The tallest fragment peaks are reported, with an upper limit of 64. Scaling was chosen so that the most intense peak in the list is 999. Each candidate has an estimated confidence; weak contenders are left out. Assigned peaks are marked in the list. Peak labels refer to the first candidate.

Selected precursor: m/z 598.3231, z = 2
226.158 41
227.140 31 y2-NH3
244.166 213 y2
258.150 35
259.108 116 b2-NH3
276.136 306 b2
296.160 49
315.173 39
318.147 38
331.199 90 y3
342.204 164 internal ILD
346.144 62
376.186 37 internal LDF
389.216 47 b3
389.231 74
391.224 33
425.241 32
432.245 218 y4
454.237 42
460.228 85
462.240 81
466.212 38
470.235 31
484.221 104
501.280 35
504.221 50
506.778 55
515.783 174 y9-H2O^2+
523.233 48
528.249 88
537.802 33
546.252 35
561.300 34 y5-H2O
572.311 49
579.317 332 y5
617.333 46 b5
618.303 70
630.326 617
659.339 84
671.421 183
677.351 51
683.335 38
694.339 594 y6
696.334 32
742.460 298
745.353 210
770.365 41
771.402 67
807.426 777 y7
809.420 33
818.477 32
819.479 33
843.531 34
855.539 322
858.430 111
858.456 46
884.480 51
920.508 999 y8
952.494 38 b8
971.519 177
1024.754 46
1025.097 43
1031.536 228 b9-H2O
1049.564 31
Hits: {"FQILDFTSPK": "firm"}
Molecular formula: C57H86N12O16
Monoisotopic mass: 1194.6285 Da
Share of listed intensity explained: 54%
Backbone bonds with an ion: 7 of 9
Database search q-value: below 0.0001
Protein: Large ribosomal subunit protein uL1m (MRPL1, Q9BYD6)

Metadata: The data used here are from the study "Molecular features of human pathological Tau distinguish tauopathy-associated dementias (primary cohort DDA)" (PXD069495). The sample was taken from Homo sapiens. Recorded for this sample: material: cerebral cortex; clinical group: chronic traumatic encephalopathy; extract: sarkosyl-insoluble fraction. Enzyme used for proteolysis: trypsin. The data come from timsTOF Pro.